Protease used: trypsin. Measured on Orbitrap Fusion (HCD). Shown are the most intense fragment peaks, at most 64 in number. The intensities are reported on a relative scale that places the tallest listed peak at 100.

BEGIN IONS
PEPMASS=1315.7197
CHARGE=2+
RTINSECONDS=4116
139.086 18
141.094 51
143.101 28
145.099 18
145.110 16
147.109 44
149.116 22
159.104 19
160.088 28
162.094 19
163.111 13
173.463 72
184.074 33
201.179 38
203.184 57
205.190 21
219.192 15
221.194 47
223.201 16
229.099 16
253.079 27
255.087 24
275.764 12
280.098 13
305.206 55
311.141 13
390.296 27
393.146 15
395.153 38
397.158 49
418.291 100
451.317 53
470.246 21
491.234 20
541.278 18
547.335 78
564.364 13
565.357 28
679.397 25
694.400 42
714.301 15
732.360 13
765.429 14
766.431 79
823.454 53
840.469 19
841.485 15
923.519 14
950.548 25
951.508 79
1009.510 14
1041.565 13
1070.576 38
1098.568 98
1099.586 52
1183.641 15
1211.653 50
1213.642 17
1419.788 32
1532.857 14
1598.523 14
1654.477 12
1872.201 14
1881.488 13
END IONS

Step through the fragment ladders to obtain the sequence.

For precursor m/z 1315.7197 and charge 2+: neutral mass 2629.425 Da.

With water plus a proton (19.018) as the starting point, the y ladder from the C-terminus reads:
y1 451.317: +432.299 = K(+304.21)
y2 565.357: +114.040 = N
y3 679.397: +114.040 = N
y4 766.431: +87.034 = S
y6 950.548: +184.117 = a gap that may be A + L/I (this step gives no order)
y 1419.788: +469.240 = an unresolved gap
y 1532.857: +113.069 = L/I
Taking the last y ion from MH+ leaves 1097.58 = an unresolved gap

b series, N-terminal residue first, counted from a proton (1.007):
b1 418.291: +417.284 = L/I with the terminal +304.21
b2 547.335: +129.044 = E
b3 694.400: +147.065 = F
b4 823.454: +129.054 = E
b5 951.508: +128.054 = Q
b6 1098.568: +147.060 = F
b7 1211.653: +113.085 = L/I

Combined: [iTRAQ8plex]-LEFEQFL(469.240 Da)(184.117 Da)SNNK[iTRAQ8plex]. These steps give only the mass of each gap. Each L may be isoleucine.

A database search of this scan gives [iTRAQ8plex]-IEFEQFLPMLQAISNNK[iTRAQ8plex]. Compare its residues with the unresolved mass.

- PMLQ: calculated 469.236, observed 469.240
- AI: calculated 184.121, observed 184.117
Total: 2629.440 Da calculated, 2629.425 Da from the precursor.

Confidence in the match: 0.99
Assigned peaks:
  418.29 b1
  1098.57 b6
  951.51 b5
  766.43 y4
  547.34 b2
  451.32 y1
  823.45 b4
  1211.65 b7
  694.40 b3
  1070.58 a6
  1419.79 y10
  565.36 y2
  390.30 a1
  679.40 y3
  950.55 y6
  840.47 y12^2+
  541.28 internal PMLQA
  229.10 internal PM
  1532.86 y11